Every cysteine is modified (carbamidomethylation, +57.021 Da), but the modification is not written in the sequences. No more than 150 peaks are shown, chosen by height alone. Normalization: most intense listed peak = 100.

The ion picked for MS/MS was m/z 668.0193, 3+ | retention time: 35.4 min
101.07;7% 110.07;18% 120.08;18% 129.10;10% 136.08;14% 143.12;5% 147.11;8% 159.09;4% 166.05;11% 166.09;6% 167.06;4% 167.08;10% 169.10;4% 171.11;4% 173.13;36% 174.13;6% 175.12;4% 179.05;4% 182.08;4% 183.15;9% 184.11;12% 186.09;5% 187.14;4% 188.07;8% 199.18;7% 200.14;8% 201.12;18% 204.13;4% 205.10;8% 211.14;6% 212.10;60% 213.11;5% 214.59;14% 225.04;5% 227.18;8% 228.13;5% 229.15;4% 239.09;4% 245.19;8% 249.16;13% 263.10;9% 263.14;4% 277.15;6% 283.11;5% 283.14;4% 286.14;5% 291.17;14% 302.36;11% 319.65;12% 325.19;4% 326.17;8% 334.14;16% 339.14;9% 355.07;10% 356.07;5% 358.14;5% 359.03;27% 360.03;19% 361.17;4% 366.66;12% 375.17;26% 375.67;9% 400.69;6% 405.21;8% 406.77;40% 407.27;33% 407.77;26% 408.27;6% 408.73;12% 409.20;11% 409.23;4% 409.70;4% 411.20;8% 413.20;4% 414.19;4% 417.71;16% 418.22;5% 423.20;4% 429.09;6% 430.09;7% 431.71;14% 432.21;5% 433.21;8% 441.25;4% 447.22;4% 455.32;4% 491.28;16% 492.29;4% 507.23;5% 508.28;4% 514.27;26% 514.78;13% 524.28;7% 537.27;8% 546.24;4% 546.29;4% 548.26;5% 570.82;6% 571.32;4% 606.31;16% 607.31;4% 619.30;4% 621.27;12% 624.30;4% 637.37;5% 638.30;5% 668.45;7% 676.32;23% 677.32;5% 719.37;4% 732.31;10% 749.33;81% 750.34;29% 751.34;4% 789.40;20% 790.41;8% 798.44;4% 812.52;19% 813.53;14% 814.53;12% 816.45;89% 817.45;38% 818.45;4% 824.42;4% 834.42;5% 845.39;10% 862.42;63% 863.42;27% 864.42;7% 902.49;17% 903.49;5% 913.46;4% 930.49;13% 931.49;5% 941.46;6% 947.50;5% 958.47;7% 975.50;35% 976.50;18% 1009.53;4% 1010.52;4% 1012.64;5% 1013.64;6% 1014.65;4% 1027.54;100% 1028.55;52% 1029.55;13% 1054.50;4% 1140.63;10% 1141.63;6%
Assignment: SNHPANQILPNPLDSISGK (secure)
Chemical formula: C86H140N26O29; Theoretical neutral mass: 2001.0280 Da; Explained intensity: 62%; Bonds covered: 13 of 18; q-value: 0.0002; Specificity: one end was not made by the enzyme; Order taken from the database: S1-H3, P4-A5, P12-L13, S15-I16
Annotation: [(1027.54, "y10"), (816.45, "y8"), (749.33, "b7"), (862.42, "b8"), (212.10, "internal PN"), (1028.55, "y10 M+1"), (817.45, "y8 M+1"), (173.13, "internal SI-CO"), (975.50, "b9"), (750.34, "b7 M+1"), (863.42, "b8 M+1"), (514.27, "y10 2+"), (375.17, "b7 2+"), (976.50, "b9 M+1"), (110.07, "imm(H)"), (201.12, "internal SI"), (606.31, "y6"), (491.28, "y5"), (431.71, "b8 2+"), (291.17, "y3"), (930.49, "y9"), (1029.55, "y10 M+2"), (514.78, "y10 2+ M+1"), (366.66, "b7-NH3 2+"), (408.73, "y8 2+"), (621.27, "b6"), (184.11, "internal PN-CO"), (1140.63, "y11"), (732.31, "b7-NH3"), (129.10, "y1-H2O"), (845.39, "b8-NH3"), (339.14, "b3"), (183.15, "internal LP-CO"), (375.67, "b7 2+ M+1"), (326.17, "internal PLD"), (537.27, "internal PNPLD"), (147.11, "y1"), (411.20, "internal PANQ"), (227.18, "internal IL"), (864.42, "b8 M+2"), (101.07, "imm(Q)"), (958.47, "b9-NH3"), (524.28, "internal PANQI"), (199.18, "internal IL-CO"), (570.82, "y11 2+"), (211.14, "internal LP"), (174.13, "internal SI-CO M+1"), (1141.63, "y11 M+1"), (213.11, "internal PN M+1"), (834.42, "a8"), (186.09, "internal AN"), (432.21, "b8 2+ M+1"), (637.37, "internal PANQIL"), (507.23, "b5"), (931.49, "y9 M+1"), (947.50, "a9"), (751.34, "b7 M+2"), (818.45, "y8 M+2"), (409.23, "y8 2+ M+1"), (798.44, "y8-H2O"), (283.14, "internal PAN"), (571.32, "y11 2+ M+1"), (413.20, "internal PLDS"), (169.10, "internal PA"), (607.31, "y6 M+1"), (1009.53, "y10-H2O"), (325.19, "internal LPN"), (624.30, "internal PNPLDS"), (204.13, "y2"), (913.46, "y9-NH3"), (492.29, "y5 M+1"), (423.20, "b8-NH3 2+")]

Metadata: In terms of species, the sample is from Legionella pneumophila. Digestion of the proteins employed trypsin. Spectra from Q Exactive, fragmentation method HCD.